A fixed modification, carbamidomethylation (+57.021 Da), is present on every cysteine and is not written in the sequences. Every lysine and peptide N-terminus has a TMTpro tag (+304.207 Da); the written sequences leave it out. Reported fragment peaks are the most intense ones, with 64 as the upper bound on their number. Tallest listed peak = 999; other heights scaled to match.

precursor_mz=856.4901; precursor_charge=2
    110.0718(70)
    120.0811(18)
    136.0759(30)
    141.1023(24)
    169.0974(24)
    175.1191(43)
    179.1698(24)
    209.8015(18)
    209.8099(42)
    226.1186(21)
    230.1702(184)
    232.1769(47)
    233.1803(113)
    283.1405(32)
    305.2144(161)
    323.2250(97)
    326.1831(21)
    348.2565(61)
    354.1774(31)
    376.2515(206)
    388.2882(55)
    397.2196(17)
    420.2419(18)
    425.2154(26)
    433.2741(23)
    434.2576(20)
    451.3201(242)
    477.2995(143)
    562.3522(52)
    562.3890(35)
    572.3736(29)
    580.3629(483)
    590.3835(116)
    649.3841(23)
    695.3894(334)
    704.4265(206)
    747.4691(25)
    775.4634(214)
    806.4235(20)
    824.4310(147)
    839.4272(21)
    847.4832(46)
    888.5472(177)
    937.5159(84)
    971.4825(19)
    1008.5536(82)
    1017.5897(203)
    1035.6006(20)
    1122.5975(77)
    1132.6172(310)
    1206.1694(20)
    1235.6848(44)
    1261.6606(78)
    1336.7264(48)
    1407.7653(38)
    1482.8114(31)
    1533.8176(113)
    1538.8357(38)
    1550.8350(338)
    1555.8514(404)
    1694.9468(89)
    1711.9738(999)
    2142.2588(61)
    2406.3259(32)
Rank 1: ATLNALEN(deam)EK
Reliability: 0.99
PTMs: deamidation on N8; Elemental formula: C62[13C]14H128N14[15N]4O25; Precursor mass error: +0.4 ppm; From protein: Medium-chain acyl-CoA ligase ACSF2, mitochondrial (LOC103057323, A0A9F2RDH4); Taxon: Python bivittatus; Observed mass: 1710.966 Da; Order not fixed by the main ion series: none
Ions assigned: [(305.2144, "intact tag"), (348.2565, "a1"), (376.2515, "b1"), (451.3201, "y1"), (477.2995, "b2"), (562.3522, "y2-H2O"), (562.3890, "a3"), (572.3736, "b3-H2O"), (580.3629, "y2"), (590.3835, "b3"), (695.3894, "y3"), (704.4265, "b4"), (747.4691, "a5"), (775.4634, "b5"), (806.4235, "y4-H2O"), (824.4310, "y4"), (847.4832, "precursor-H2O^2+"), (888.5472, "b6"), (937.5159, "y5"), (1008.5536, "y6"), (1017.5897, "b7"), (1122.5975, "y7"), (1132.6172, "b8"), (1235.6848, "y8"), (1261.6606, "b9"), (1336.7264, "y9"), (1711.9738, "precursor")]

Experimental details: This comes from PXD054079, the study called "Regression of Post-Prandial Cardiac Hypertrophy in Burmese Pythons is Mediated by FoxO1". The sample was sourced from Python bivittatus. Recorded for this sample: material: heart ventricle tissue; mixed: pooled feeding timepoints (TMT multiplex). Protease: trypsin. MS used: Q Exactive HF-X. The peak lists were processed by MaxQuant, which moves fragments of known charge to their 1+ m/z.